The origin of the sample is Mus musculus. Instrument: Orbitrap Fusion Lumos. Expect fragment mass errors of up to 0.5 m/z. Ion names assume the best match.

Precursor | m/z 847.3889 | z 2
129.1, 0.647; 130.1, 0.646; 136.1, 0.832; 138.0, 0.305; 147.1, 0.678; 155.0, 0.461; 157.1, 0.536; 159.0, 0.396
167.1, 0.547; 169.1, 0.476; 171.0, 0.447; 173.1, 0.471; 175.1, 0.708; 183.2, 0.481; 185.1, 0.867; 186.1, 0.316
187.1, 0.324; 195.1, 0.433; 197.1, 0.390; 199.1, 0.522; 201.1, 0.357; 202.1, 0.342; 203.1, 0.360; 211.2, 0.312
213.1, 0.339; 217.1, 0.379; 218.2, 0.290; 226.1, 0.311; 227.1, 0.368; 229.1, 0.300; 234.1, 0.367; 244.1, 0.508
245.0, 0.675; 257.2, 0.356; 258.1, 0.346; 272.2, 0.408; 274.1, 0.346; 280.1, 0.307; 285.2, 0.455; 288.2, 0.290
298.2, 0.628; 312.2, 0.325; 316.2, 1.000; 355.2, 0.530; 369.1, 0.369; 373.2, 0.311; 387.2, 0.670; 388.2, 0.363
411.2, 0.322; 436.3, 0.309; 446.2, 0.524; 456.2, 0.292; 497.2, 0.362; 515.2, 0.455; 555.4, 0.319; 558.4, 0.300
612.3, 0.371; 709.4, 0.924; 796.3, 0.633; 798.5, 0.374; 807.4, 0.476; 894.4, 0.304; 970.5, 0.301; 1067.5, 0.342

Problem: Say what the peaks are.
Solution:
ion	m/z
y1-H2O	129.1
y1	147.1
a2	175.1
b2-H2O	185.1
b2	203.1
y2	234.1
a3	288.2
b3-H2O	298.2
b3	316.2
b4-H2O	369.1
b4	387.2
y4	446.2
y5-H3PO4	515.2
y6-H3PO4	612.3
y7-H3PO4	709.4
y8-H3PO4	796.3
prec-H3PO4++	798.5
y7	807.4
y8	894.4

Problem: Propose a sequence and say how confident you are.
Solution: SDLAVSNISPPS[+79.9663]PDSK, secure, 98%

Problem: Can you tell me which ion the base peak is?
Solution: Ion: b3. m/z: 316.2. Corresponds to the first 3 residues (SDL), charge 1+.